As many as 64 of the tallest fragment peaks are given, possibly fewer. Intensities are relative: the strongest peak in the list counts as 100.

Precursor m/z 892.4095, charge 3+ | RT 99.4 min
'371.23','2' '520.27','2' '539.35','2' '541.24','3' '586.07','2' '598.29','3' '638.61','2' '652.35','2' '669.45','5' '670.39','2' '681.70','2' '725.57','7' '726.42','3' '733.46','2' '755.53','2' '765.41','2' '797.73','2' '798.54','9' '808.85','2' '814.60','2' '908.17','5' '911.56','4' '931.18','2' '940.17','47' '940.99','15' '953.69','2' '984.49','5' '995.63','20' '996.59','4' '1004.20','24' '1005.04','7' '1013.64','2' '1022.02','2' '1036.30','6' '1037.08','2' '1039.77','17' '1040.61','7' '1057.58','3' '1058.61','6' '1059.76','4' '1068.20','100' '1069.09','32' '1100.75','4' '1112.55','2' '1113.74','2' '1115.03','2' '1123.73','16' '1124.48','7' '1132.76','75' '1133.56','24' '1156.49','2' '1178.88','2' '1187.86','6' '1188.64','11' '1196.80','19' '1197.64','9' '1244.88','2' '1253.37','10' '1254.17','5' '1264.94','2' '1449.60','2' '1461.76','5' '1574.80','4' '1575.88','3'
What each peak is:
1068.20,y19^2
1132.76,y20^2
940.17,y16^2
1004.20,y17^2
1196.80,y21^2
1039.77,y18^2
1123.73,y20-18^2
1253.37,y22^2
725.57,y12^2
984.49,y8
669.45,b7
911.56,y15^2
541.24,b5
598.29,b6
1449.60,y12
670.39,b7 13C
1112.55,y9
953.69,b10
1113.74,y9 13C
Proposed sequence: AVLQEGAQGVC[+57.0215]ISSYQGGHM[+15.9949]EYFK, almost certain
Modifications: carbamidomethylation on C11 and oxidation on M20
Molecular formula: C116H175N31O38S2
Calculated monoisotopic mass: 2674.2156 Da
Backbone bonds with an ion: 12 of 23
Source protein: Fused isobutyryl-CoA mutase (icmF, A0A162G9V9)
Location: 54-77
Species: Bdellovibrio bacteriovorus
Observed mass: 2674.207 Da
Order not fixed by the main ion series: A1-V2, C11-I12, S13-Y15, G17-K24

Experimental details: Experimental condition: organism: Bdellovibrio bacteriovorus; material: cells; extract: sucrose gradient top fraction (soluble cytosolic proteins); method: LTQ Orbitrap Velos, CID, 120 min stepped gradient. The digesting enzyme was trypsin. The data were collected using CID fragmentation. Fragment tolerance: 0.5 m/z.